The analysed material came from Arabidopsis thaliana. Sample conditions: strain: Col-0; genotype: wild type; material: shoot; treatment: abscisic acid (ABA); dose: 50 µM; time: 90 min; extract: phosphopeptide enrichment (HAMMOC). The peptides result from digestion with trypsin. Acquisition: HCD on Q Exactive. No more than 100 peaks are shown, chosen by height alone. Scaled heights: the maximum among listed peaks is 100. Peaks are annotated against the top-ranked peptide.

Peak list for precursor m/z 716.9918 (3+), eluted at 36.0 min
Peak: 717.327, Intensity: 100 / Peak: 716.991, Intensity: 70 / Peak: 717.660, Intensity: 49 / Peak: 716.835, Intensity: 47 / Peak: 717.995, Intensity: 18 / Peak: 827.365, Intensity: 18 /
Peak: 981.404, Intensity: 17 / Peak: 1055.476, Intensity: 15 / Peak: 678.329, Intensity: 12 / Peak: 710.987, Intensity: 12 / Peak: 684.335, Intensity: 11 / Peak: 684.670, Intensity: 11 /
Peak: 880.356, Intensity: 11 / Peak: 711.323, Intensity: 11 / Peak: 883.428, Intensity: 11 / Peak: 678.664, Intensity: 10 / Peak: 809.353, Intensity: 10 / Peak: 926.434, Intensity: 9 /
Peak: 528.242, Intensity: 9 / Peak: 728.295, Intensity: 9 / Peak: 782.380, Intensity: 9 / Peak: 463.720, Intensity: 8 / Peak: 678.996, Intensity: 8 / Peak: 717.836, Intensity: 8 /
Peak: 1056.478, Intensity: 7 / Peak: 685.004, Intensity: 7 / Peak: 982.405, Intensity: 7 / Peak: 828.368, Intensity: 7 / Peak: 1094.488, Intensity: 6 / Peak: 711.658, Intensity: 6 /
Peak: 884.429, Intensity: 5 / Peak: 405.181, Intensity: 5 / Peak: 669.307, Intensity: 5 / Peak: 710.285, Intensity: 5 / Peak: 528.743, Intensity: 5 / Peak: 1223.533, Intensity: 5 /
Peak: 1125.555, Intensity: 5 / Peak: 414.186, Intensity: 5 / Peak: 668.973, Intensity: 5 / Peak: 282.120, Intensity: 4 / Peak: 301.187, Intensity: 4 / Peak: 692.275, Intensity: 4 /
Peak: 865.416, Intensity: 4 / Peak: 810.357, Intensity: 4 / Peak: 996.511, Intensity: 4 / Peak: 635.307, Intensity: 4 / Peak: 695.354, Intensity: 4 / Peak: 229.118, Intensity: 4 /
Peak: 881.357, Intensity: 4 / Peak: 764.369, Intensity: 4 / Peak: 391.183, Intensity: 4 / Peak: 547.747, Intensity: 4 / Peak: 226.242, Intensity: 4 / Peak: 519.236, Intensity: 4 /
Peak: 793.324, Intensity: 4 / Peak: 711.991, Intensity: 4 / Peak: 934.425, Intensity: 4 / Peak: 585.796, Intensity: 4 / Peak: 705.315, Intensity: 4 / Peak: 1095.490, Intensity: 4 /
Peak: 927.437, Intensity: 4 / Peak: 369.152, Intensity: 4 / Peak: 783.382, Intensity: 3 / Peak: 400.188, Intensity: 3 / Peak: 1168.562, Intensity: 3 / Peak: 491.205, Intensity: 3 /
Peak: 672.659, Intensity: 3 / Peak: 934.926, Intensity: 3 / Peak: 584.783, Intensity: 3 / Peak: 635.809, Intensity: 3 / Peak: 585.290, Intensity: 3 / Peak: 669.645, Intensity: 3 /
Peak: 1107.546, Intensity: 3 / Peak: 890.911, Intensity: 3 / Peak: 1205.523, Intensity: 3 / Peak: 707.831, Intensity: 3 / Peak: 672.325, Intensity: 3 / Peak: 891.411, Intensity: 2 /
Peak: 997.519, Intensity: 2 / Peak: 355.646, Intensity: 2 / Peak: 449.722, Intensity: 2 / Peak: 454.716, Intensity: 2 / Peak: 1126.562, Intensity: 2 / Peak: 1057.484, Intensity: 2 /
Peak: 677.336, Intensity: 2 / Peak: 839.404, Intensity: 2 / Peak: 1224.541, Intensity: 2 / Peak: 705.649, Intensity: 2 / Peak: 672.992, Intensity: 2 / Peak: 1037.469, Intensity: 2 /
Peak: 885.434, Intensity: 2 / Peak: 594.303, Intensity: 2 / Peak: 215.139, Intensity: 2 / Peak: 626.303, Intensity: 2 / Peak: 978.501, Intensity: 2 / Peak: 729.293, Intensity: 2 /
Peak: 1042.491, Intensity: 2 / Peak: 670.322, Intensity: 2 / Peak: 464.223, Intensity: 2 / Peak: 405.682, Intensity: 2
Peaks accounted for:
- y3 +GPK, 301.187
- y6 +S[Phospho]SH, 692.275
- y7 +T, 793.324
- y8 +S, 880.356
- y9 +T, 981.404
- y9(2+), 491.205
- y10 +L, 1094.488
- y10(2+), 547.747
- y11 +E, 1223.533
- y18(2+), 890.911
- y19(2+) +S, 934.425
- y20(3+) +H, 668.973
- b3 +GSH, 282.120
- b4 +S, 369.152
- b9, 728.295
- b10 +V, 827.365
- b10(2+), 414.186
- b11 +V, 926.434
- b11(2+), 463.720
- b12 +E, 1055.476
- b12(2+), 528.242
- b13 +L, 1168.562
- b13(2+), 584.783
- b14(2+) +T, 635.307
- y6-98, 594.303
- y7-98, 695.354
- y8-98, 782.380
- y9-98, 883.428
- y10-98, 996.511
- y11-98, 1125.555
- y11-18, 1205.523
- b9-18, 710.285
- b9-18(2+), 355.646
- b10-18, 809.353
- b10-18(2+), 405.181
- b11-18(2+), 454.716
- b12-18, 1037.469
- b12-18(2+), 519.236
- b14-18(2+), 626.303
- precursor-98(3+), 684.335
- precursor-18(3+), 710.987
- precursor(3+), 716.991
- internal-LT, 215.139
- internal-VE, 229.118
- b10-18(2+) M+1, 405.682
- b11(2+) M+1, 464.223
- b12(2+) M+1, 528.743
- b13(2+) M+1, 585.290
- b13(2+) M+2, 585.796
- b14(2+) M+1, 635.809
- y20(3+) M+1, 669.307
- y20(3+) M+2, 669.645
- precursor-98(3+) M+1, 684.670
- precursor-98(3+) M+2, 685.004
- precursor-18(3+) M+1, 711.323
- precursor-18(3+) M+2, 711.658
- precursor-18(3+) M+3, 711.991
- precursor(3+) M+1, 717.327
- precursor(3+) M+2, 717.660
- precursor(3+) M+3, 717.995
- b9 M+1, 729.293
- y8-98 M+1, 783.382
- b10-18 M+1, 810.357
- b10 M+1, 828.368
- y8 M+1, 881.357
- y9-98 M+1, 884.429
- y9-98 M+2, 885.434
- y18(2+) M+1, 891.411
- b11 M+1, 927.437
- y19(2+) M+1, 934.926
- y9 M+1, 982.405
- y10-98 M+1, 997.519
- b12 M+1, 1056.478
- b12 M+2, 1057.484
- y10 M+1, 1095.490
- y11-98 M+1, 1126.562
- y11 M+1, 1224.541
Candidate sequences:
  GSHSGTGGSVVELTSTS[Phospho]SHGPK	75%
  GSHSGTGGSVVELTSTSS[Phospho]HGPK	25%
Protein match: ABC transporter G family member 34 (ABCG34, Q7PC87) | Location: 819-840